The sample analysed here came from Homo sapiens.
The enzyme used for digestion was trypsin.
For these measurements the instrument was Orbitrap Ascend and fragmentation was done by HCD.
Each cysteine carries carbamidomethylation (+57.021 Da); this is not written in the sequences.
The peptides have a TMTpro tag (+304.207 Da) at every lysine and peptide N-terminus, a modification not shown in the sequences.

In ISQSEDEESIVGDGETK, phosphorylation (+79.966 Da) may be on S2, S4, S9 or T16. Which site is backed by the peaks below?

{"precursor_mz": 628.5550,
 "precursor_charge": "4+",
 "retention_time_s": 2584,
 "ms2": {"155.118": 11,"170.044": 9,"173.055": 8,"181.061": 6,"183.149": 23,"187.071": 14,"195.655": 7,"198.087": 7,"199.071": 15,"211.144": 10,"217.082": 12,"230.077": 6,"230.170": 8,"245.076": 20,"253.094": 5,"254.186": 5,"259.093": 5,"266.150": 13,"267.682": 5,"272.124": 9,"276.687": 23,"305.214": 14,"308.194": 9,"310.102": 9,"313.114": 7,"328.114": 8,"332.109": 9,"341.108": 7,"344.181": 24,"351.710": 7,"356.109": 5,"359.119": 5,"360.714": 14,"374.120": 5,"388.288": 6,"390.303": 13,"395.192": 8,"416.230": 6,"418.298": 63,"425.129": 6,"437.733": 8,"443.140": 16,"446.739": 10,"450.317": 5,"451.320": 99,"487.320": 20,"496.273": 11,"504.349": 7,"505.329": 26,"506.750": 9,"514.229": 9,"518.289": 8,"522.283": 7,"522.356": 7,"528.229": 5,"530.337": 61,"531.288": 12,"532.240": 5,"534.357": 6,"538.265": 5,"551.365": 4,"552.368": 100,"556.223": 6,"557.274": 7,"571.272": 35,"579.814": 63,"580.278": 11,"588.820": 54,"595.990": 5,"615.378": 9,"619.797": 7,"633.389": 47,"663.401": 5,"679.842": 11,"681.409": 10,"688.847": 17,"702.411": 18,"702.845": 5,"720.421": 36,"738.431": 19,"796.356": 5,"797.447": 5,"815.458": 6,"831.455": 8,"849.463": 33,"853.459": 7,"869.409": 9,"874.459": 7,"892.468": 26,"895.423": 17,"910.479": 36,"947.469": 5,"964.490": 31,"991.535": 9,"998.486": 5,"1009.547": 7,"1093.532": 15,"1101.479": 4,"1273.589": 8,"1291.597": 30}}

The location is S9: ISQSEDEES(ph)IVGDGETK. The modification must be on S9, not on S4, to fit b5 at 849.463, b6 at 964.490 and b7 at 1093.532. The ions b3 at 633.389, b5 at 849.463 and b6 at 964.490 fit S9 and not S2. Compatible with y2^2 at 276.687, y2 at 552.368 and y6 at 910.479: S9. Not compatible: T16.

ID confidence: 99%
Assigned peaks:
- y1, 451.320
- y2, 552.368
- y2^2, 276.687
- y3, 681.409
- y4, 738.431
- y5, 853.459
- y6, 910.479
- y7, 1009.547
- b1, 418.298
- b2, 505.329
- b3, 633.389
- b4, 720.421
- b5, 849.463
- b6, 964.490
- b7, 1093.532
- y2-H2O, 534.357
- y2-H2O^2, 267.682
- y3-H2O, 663.401
- y4-H2O^2, 360.714
- y6-H2O, 892.468
- y6-H2O^2, 446.739
- y7-H2O, 991.535
- y7-H2O^2, 496.273
- b2-H2O, 487.320
- b3-H2O, 615.378
- b4-H2O, 702.411
- b5-H2O, 831.455
- b6-NH3, 947.469
- b9-H3PO4, 1291.597
- a1, 390.303
- int(GD), 173.055
- int(GE), 187.071
- int(SE-H2O), 199.071
- int(SE), 217.082
- int(GDG), 230.077
- int(ED), 245.076
- int(EE), 259.093
- int(VGD), 272.124
- int(SED), 332.109
- int(EDE-H2O), 356.109
- int(GDGE), 359.119
- int(EDE), 374.120
- tag ion, 305.214